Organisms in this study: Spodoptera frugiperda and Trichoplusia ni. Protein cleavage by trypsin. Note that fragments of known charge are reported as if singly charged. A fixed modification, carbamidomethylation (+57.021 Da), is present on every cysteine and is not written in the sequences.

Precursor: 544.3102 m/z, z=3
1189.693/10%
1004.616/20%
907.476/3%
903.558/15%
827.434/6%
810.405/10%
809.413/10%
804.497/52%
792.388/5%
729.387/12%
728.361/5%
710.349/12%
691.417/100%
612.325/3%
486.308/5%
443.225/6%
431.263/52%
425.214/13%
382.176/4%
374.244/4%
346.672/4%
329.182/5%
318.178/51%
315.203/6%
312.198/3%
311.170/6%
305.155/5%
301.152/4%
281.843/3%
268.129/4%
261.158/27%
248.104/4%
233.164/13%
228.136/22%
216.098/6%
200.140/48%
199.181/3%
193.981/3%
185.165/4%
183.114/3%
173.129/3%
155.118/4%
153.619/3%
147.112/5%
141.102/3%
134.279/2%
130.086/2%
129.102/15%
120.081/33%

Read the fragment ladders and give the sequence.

The precursor appears at m/z 544.3102 with charge 3+; its neutral mass is 1629.909 Da.

y series, C-terminal residue first, counted from water plus a proton (19.018):
y1 147.112: +128.094 = K
y2 261.158: +114.046 = N
y3 318.178: +57.020 = G
y4 431.263: +113.085 = L/I
y6 691.417: +260.154 = possibly F + L/I
y7 804.497: +113.080 = L/I
y8 903.558: +99.061 = V
y9 1004.616: +101.058 = T
Last y -> MH+ (whole peptide): 626.30 = a stretch of undetermined residues

The b series is read from the N-terminus and starts from a proton (1.007):
b2 228.136: +227.129 = possibly A + R, or L/I + N, or Q + V
b3 329.182: +101.046 = T
b4 443.225: +114.043 = N
b? 728.361: +285.136 = possibly E + R, or V + W
b? 827.434: +99.073 = V

Given the precursor mass, the b ion at 443.225 and the y ion at 1004.616 break bonds that are 184.08 apart: possibly P + S

From these steps alone: [227.129 Da]TN[184.08 Da]TVL[260.154 Da]LGNK. L is written for L/I.

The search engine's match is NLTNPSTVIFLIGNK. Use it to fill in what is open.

NL accounts for the 227.129 gap (calc. 227.127).
PS accounts for the 184.08 gap (calc. 184.085).
FL accounts for the 260.154 gap (calc. 260.152).
Total: 1629.909 Da calculated, 1629.909 Da from the precursor.

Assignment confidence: 99%
Assignments:
  120.081 imm. F
  129.102 y1-H2O
  130.086 y1-NH3
  147.112 y1
  200.140 a2
  216.098 TN internal
  228.136 b2
  261.158 y2
  301.152 y3-NH3
  311.170 b3-H2O
  318.178 y3
  329.182 b3
  374.244 IFL internal
  425.214 b4-H2O
  431.263 y4
  443.225 b4
  691.417 y6
  710.349 b7-H2O
  728.361 b7
  804.497 y7
  809.413 b8-H2O
  810.405 b8-NH3
  827.434 b8
  903.558 y8
  1004.616 y9